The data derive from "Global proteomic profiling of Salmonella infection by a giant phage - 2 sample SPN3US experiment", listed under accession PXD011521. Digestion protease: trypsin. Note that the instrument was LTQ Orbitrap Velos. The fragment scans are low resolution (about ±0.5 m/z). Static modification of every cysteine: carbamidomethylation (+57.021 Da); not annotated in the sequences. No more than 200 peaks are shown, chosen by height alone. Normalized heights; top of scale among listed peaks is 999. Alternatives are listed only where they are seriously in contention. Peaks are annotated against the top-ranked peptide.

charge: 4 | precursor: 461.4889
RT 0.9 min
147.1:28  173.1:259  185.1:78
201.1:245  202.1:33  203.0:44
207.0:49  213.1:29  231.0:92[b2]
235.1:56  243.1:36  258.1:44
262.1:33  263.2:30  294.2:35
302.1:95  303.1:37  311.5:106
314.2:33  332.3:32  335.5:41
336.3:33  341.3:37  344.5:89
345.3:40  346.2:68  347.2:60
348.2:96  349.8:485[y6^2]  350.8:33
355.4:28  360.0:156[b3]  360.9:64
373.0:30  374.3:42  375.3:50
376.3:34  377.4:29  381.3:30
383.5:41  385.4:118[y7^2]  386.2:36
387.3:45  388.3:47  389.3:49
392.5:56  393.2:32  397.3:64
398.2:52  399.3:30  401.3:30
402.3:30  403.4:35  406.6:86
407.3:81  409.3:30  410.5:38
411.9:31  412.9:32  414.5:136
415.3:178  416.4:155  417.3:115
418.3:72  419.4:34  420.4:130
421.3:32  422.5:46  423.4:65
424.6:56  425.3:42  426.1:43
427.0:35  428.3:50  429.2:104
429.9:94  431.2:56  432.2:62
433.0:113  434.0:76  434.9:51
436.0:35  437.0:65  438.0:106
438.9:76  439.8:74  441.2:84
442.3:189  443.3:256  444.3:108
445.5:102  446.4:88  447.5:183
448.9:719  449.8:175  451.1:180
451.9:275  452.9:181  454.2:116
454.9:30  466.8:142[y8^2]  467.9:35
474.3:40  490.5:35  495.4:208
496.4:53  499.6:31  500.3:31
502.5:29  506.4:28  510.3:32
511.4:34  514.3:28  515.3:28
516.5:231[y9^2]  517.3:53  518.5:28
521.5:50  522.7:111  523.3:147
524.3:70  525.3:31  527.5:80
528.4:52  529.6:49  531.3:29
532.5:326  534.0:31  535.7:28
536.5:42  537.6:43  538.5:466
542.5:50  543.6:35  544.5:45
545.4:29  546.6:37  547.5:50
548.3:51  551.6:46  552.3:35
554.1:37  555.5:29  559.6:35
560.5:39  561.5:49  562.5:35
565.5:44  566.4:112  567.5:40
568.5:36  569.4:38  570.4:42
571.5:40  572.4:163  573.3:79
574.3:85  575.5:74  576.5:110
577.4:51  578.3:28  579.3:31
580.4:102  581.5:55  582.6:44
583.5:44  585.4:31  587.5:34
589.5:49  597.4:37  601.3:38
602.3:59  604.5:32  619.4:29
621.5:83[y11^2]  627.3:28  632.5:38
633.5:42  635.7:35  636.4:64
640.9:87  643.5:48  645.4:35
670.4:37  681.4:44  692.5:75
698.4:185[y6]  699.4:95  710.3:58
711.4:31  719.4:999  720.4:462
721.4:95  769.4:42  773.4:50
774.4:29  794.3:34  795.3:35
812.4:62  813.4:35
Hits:
* DDENKPLVYAPGLHFK [very strong]
Modifications: none | Chemical formula: C85H127N21O25 | Error: -2.5 ppm | Explained intensity: 9% | Bond coverage: 7 of 15 | Measured neutral mass: 1841.926 Da